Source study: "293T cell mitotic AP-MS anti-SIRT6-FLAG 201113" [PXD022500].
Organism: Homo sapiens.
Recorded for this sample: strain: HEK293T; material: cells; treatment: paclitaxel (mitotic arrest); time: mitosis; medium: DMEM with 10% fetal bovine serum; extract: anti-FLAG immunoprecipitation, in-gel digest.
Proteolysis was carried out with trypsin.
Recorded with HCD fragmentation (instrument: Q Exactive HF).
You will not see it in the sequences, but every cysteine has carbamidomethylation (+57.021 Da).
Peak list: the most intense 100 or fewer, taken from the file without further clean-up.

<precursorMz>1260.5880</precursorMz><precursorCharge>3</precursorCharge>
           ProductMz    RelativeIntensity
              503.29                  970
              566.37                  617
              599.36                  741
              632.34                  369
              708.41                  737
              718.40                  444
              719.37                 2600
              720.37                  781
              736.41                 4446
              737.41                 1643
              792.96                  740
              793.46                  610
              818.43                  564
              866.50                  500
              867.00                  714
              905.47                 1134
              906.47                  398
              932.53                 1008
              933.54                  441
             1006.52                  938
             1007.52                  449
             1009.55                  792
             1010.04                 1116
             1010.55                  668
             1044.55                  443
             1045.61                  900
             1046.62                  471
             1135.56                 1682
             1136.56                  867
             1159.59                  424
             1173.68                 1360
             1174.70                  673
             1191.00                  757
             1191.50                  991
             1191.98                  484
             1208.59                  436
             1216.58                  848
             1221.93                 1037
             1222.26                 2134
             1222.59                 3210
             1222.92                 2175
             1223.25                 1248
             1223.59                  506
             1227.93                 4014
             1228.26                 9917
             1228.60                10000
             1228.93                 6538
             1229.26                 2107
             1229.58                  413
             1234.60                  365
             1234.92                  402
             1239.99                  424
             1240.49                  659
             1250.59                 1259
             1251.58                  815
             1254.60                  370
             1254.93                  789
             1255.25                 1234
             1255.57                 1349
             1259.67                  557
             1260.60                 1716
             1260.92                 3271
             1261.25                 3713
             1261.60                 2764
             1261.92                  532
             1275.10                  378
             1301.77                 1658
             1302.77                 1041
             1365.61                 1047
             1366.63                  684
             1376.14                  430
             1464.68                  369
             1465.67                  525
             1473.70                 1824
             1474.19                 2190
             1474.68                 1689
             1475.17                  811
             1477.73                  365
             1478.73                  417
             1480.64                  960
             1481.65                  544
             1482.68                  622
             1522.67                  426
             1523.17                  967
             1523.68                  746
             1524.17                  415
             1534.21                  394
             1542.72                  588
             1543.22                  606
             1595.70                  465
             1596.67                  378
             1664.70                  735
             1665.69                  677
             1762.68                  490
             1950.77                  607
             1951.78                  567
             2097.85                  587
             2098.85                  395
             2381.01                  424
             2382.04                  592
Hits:
#1 KTQQLHPVLQKPSVFGNDS[Phospho]DDDDETSVSESLQR - probable, 95%
Mass error: +2.6 ppm | Explained intensity: 65% | Bonds covered: 19 of 32 | Protein: Nuclear speckle splicing regulatory protein 1 (NSRP1, Q9H0G5) | Residues: 15-47 | Organism: Homo sapiens | Neutral mass: 3778.742 Da
Matched peaks:
mz,ion
503.29,y4+
632.34,y5+
719.37,y6+
818.43,y7+
905.47,y8+
1006.52,y9+
1135.56,y10+
1250.59,y11+
1365.61,y12+
1480.64,y13+
1762.68,y15+
1239.99,y22++
1522.67,y27++
599.36,b5+
736.41,b6+
932.53,b8+
1045.61,b9+
1173.68,b10+
1301.77,b11+
792.96,b14++
866.50,b15++
1009.55,b18++
1664.70,y15-H3PO4+
1950.77,y18-H3PO4+
2097.85,y19-H3PO4+
2381.01,y22-H3PO4+
1191.00,y22-H3PO4++
1473.70,y27-H3PO4++
718.40,b6-H2O+
1216.58,b22-H3PO4++
708.41,a6+
1227.93,parent-H3PO4+++
1254.60,parent-H2O+++
566.37,PVLQK internal
720.37,y6+ iso1
737.41,b6+ iso1
793.46,b14++ iso1
867.00,b15++ iso1
906.47,y8+ iso1
933.54,b8+ iso1
1007.52,y9+ iso1
1010.04,b18++ iso1
1010.55,b18++ iso2
1046.62,b9+ iso1
1136.56,y10+ iso1
1174.70,b10+ iso1
1191.50,y22-H3PO4++ iso1
1228.26,parent-H3PO4+++ iso1
1228.60,parent-H3PO4+++ iso2
1228.93,parent-H3PO4+++ iso3
1240.49,y22++ iso1
1254.93,parent-H2O+++ iso1
1302.77,b11+ iso1
1481.65,y13+ iso1
1523.17,y27++ iso1
1523.68,y27++ iso2
1524.17,y27++ iso3
1665.69,y15-H3PO4+ iso1
1951.78,y18-H3PO4+ iso1
2098.85,y19-H3PO4+ iso1